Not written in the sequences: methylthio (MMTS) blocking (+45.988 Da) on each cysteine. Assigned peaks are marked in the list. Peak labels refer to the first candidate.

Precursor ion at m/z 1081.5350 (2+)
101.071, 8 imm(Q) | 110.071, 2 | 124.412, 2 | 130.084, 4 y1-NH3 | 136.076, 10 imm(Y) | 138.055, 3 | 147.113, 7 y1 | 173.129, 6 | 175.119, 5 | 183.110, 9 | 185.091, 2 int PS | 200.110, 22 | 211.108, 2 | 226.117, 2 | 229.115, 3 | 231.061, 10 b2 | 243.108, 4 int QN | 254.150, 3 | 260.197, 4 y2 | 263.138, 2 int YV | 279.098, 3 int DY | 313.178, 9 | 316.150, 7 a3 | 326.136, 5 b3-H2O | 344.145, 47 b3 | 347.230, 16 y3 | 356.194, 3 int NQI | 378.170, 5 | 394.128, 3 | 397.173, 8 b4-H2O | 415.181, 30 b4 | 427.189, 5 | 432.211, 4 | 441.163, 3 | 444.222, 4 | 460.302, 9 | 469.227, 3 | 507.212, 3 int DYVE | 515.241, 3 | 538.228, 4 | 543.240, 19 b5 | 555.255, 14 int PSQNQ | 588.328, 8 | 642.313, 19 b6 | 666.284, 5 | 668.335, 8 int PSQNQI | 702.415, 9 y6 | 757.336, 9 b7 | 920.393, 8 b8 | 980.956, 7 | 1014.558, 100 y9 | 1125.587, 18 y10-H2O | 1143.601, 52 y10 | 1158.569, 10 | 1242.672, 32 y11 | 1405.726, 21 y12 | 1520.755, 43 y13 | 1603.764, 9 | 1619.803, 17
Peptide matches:
1. DDIAQVDYVEPSQNQISLK (confident)
Mods: none
Calculated monoisotopic mass: 2161.0539 Da
Matched intensity: 76%
Bond coverage: 13 of 18
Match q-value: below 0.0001
Source protein: Transcription elongation factor SPT5 (SUPT5H, Q5ZI08)
Protein positions: 285-303
Protein's organism: Gallus gallus
Measured neutral mass: 2161.055 Da
Residues whose order the peaks leave open: P11-Q13, N14-I16

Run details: The material is from Gallus gallus. The sample: strain: specific-pathogen-free White Leghorn; material: spleen; time: 4 days post-infection. The peptides come from proteins digested with trypsin. The data come from Q Exactive.